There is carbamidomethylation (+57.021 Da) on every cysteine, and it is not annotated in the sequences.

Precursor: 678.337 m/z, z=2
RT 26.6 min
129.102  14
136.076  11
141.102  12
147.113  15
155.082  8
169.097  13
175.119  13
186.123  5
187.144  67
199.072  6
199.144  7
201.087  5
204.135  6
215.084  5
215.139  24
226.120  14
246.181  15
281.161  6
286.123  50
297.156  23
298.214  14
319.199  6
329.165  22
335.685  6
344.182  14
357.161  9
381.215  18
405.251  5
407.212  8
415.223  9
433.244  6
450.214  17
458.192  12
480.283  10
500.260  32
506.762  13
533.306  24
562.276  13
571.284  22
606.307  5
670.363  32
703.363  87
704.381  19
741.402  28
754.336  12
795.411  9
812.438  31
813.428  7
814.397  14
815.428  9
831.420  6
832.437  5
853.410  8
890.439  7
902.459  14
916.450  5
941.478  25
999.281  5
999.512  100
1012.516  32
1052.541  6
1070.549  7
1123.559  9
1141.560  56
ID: MGPAPAQPGTSN(deam)VK
P(correct): 0.95
Mods: deamidation on N12
Formula: C57H94N16O20S
Theoretical neutral mass: 1354.6551 Da
Residues the ladder does not order: M1-P3, G9-N12
Matched peaks: y(1)-H2O = 129.102, y(1) = 147.113, internal GPA = 226.120, y(2) = 246.181, b(3) = 286.123, internal PAQ = 297.156, a(4) = 329.165, y(3)-NH3 = 344.182, b(4) = 357.161, y(8)-H2O^2+ = 407.212, internal PGTSN(deam) = 458.192, y(10)^2+ = 500.260, y(6) = 606.307, y(7) = 703.363, y(8)-NH3 = 814.397, y(8) = 831.420, y(9) = 902.459, y(10) = 999.512, y(11)-H2O = 1052.541, y(11) = 1070.549

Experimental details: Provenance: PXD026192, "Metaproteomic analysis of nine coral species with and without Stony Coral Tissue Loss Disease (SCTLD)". Sample details: organism: Colpophyllia natans; material: coral nubbin (tissue with skeleton). The digesting enzyme was trypsin. Data were collected on Orbitrap Fusion Lumos.